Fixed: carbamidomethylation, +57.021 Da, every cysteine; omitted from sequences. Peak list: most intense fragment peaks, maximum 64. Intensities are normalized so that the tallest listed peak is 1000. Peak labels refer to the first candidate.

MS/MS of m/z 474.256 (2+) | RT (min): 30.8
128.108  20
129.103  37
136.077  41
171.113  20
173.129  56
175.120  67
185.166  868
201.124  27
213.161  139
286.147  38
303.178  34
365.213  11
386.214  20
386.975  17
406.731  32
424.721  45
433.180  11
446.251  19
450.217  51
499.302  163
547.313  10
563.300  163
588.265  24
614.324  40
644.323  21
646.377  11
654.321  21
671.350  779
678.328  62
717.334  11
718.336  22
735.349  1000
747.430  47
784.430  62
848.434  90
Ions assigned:
- 175.120: y1
- 303.178: y2
- 450.217: y3
- 563.300: y4
- 678.328: y5
- 735.349: y6
- 848.434: y7
- 424.721: y7^2
- 213.161: b2
- 386.214: y3-CH4SO
- 499.302: y4-CH4SO
- 671.350: y6-CH4SO
- 717.334: y6-H2O
- 784.430: y7-CH4SO
- 185.166: a2
- 171.113: internal IG
- 433.180: internal GDLM[Oxidation]
Top candidate: VIGDLM[Oxidation]QR (secure)
Modified residues: oxidation on M6 | Molecular formula: C39H70N12O13S | Theoretical neutral mass: 946.4906 Da | Bond coverage: 7 of 7 | Measured neutral mass: 946.497 Da | Stretches of unproven order: none

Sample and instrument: The analysed material came from Homo sapiens. Digest: trypsin. Method used for fragmentation: HCD.